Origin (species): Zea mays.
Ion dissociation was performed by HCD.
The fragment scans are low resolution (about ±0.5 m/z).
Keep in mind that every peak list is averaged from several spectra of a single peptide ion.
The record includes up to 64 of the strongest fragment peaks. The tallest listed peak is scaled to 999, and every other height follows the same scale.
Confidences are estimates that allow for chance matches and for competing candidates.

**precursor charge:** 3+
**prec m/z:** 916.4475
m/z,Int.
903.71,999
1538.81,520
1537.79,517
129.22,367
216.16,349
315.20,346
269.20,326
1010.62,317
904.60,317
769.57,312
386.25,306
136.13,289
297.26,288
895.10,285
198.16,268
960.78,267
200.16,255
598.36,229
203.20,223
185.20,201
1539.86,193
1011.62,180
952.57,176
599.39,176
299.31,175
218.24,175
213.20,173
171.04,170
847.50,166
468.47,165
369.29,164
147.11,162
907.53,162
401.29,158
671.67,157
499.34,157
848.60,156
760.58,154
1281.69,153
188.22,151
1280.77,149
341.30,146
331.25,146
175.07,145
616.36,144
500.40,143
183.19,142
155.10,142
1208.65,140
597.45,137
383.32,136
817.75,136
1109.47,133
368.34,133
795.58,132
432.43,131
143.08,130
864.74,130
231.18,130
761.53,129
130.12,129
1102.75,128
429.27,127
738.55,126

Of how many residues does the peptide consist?
25 residues long.

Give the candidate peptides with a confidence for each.
* NTVAMVIVNPGNPC(+57.02)GNVYSYEHLAK (0.99)

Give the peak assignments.
129.22	y1-H2O
136.13	Imm-Y
147.11	y1
188.22	a2
198.16	b2-H2O
200.16	y2-H2O
216.16	b2
218.24	y2
297.26	b3-H2O
299.31	y5++
315.20	b3
331.25	y3
368.34	b4-H2O
369.29	b4-NH3
386.25	b4
468.47	y4
499.34	b5-H2O
597.45	y5
598.36	b6-H2O
616.36	b6
760.58	y6 or y13-H2O++
769.57	y13++
847.50	y7
903.71	y16++
960.78	y17++
1010.62	y8
1109.47	y9
1280.77	y11
1537.79	y13
1538.81	y13 isotope

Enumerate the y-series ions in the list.
y1, y2, y3, y4, y5, y7, y8, y9, y11, y13, y16 and y17.

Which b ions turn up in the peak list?
b2, b3, b4 and b6.

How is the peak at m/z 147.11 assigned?
The peak at m/z 147.11 comes from y1, that is, the last residue (K), charge 1+.

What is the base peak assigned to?
The peak at m/z 903.71 is assigned to y16++, which represents the last 16 residues (PGNPCGNVYSYEHLAK), charge 2+.